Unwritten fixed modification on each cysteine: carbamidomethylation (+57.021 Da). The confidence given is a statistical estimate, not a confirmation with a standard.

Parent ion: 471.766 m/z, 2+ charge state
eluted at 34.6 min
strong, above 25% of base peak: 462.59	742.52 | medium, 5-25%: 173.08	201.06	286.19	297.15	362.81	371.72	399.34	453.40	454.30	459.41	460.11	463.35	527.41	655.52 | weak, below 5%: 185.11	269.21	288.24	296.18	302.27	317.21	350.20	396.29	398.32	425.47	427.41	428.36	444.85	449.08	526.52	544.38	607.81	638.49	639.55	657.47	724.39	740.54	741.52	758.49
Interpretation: SLSQQITR[Label:13C(6)15N(4)] (0.99)
Mods: a heavy SILAC label on R8 | Cleavages seen: 6 of 7 | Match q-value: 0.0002 | Source protein: Uncharacterized protein (NWMN_0559, A0A0H3KEQ6) | Location: 105-112 | Organism: Staphylococcus aureus | Measured neutral mass: 941.517 Da | Stretches of unproven order: S1-L2
Fragment ions: 185.11: y1; 286.19: y2; 527.41: y4; 655.52: y5; 742.52: y6; 371.72: y6++; 201.06: b2; 288.24: b3; 544.38: b5; 657.47: b6; 758.49: b7; 269.21: y2-NH3; 638.49: y5-NH3; 724.39: y6-H2O; 362.81: y6-H2O++; 398.32: b4-H2O; 740.54: b7-H2O; 741.52: b7-NH3; 173.08: a2; 462.59: precursor-H2O++

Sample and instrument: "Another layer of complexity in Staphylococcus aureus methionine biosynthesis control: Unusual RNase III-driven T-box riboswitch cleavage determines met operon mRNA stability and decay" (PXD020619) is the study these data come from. Sample species: Staphylococcus aureus subsp. aureus str. Newman. Proteolysis: trypsin. Fragmentation method: CID. Fragment m/z values are accurate only to about 0.5.